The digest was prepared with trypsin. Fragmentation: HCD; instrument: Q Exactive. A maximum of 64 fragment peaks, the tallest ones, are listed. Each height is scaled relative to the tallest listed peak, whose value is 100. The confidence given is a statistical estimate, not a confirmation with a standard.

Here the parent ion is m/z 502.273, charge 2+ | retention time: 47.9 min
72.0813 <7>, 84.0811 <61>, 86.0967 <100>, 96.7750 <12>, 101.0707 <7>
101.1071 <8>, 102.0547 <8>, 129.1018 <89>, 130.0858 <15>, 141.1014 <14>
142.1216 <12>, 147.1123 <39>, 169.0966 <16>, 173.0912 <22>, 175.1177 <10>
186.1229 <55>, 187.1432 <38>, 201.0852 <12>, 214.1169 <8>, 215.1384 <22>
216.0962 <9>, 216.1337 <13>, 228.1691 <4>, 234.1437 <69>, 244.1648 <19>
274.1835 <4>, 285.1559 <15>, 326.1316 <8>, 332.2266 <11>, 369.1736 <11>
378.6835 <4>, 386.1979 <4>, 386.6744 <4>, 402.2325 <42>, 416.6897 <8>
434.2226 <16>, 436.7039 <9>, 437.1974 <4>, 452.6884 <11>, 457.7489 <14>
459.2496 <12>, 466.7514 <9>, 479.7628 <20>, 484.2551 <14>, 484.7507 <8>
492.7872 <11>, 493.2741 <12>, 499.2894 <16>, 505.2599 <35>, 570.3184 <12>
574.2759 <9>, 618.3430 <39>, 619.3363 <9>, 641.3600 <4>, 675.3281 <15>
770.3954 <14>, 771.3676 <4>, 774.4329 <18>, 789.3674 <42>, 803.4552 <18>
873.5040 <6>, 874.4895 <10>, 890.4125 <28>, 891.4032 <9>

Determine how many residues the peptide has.
A total of 9 residues.

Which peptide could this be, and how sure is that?
AEK[Carbamidomethyl]IAAESK
Est. probability: 90%

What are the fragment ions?
immonium K-NH3: 84.0811
immonium L/I: 86.0967
immonium K: 101.1071
immonium E: 102.0547
y1-H2O+: 129.1018
y1-NH3+: 130.0858
y1+: 147.1123
a2+: 173.0912
b2+: 201.0852
y2-H2O+: 216.1337
y2+: 234.1437
b3-NH3+: 369.1736
b3+: 386.1979
y7++: 402.2325
y4+: 434.2226
y8-H2O++: 457.7489
y8++: 466.7514
precursor-H2O++: 493.2741
b4+: 499.2894
y5+: 505.2599
b5+: 570.3184
y6+: 618.3430
b6+: 641.3600
b7+: 770.3954
y7+: 803.4552

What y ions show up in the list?
y1, y2, y4, y5, y6, y7 and y8.

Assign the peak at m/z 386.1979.
m/z 386.1979 is due to b3+, that is, the first 3 residues (AEK), charge 1+.

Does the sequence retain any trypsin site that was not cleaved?
The peptide contains none.